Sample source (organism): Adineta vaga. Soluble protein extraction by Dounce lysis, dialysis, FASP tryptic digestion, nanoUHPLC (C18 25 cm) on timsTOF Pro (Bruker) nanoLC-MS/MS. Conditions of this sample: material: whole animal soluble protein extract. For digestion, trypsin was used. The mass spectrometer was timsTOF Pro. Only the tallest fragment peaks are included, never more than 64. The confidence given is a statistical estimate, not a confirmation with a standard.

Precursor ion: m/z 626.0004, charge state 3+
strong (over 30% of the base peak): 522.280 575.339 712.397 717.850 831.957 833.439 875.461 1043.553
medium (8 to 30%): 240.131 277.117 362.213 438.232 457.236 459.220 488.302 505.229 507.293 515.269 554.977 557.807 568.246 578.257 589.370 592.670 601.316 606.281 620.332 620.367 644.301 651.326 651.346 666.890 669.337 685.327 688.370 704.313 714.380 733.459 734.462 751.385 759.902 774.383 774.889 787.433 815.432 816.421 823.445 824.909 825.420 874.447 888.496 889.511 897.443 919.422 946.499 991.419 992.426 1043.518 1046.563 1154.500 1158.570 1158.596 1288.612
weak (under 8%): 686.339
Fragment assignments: none
Ranked matches: no confident match
Precursor neutral mass: 1874.979 Da